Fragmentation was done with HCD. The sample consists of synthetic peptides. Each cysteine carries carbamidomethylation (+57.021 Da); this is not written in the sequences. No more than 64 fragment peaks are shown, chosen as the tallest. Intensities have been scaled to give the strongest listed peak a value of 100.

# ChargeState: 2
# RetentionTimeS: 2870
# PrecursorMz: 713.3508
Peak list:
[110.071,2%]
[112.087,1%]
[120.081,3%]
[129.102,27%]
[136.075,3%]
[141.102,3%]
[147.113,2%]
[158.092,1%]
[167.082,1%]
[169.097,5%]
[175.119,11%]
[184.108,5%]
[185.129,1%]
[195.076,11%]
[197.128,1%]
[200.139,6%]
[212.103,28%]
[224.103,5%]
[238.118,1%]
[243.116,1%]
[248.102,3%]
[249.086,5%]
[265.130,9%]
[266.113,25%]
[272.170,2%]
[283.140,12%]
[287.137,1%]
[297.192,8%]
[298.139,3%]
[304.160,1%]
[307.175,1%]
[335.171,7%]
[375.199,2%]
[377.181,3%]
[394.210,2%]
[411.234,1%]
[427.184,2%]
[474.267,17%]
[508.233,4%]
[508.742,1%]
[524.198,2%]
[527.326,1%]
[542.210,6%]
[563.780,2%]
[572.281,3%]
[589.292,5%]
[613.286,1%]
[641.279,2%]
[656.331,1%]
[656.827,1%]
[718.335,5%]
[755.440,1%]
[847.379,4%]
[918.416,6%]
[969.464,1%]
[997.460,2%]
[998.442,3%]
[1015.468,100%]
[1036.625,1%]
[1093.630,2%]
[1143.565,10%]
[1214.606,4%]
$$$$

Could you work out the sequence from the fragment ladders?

With a charge of 2+, the precursor at m/z 713.3508 amounts to 1424.687 Da as a neutral molecule.

Reading from the C-terminal end, the y series starts at water plus a proton (19.018):
y1 175.119: +156.101 = R
y2 304.160: +129.041 = E
y3 375.199: +71.039 = A
y4 474.267: +99.068 = V
y5 589.292: +115.025 = D
y6 718.335: +129.043 = E
y7 847.379: +129.044 = E
y8 918.416: +71.037 = A
y9 1015.468: +97.052 = P
y10 1143.565: +128.097 = K
y11 1214.606: +71.041 = A
MH+ - last y ion: 211.09 = a gap (could be N + P, in either order)

b series | from N-terminus | start H+ (1.007):
b2 212.103: +211.096 = a gap (could be N + P, in either order)
b3 283.140: +71.037 = A
b4 411.234: +128.094 = K

These steps get as far as [211.096]AKPAEEDVAER, leaving the gaps open.

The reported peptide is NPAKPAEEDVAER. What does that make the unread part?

NP weighs 211.096, for the gap of 211.096.
Whole peptide: calculated 1424.690 Da, measured 1424.687.

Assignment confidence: very strong
Annotation:
- y(1), 175.119
- y(2), 304.160
- y(3), 375.199
- y(4), 474.267
- y(5), 589.292
- y(6), 718.335
- y(7), 847.379
- y(8), 918.416
- y(9), 1015.468
- y(9) 2+, 508.233
- y(10), 1143.565
- y(10) 2+, 572.281
- y(11), 1214.606
- y(12) 2+, 656.331
- b(2), 212.103
- b(3), 283.140
- b(4), 411.234
- y(1)-NH3, 158.092
- y(2)-NH3, 287.137
- y(9)-H2O, 997.460
- y(9)-NH3, 998.442
- b(2)-NH3, 195.076
- b(3)-H2O, 265.130
- b(3)-NH3, 266.113
- b(4)-NH3, 394.210
- a(2), 184.108
- internal PA-CO, 141.102
- internal PA, 169.097
- internal AK, 200.139
- internal PAK, 297.192
- internal PAE, 298.139
- internal PAEE, 427.184
- internal PAEED, 542.210
- internal PAEEDV, 641.279
- Imm-R-NH3, 112.087
- y(12) 2+ 13C, 656.827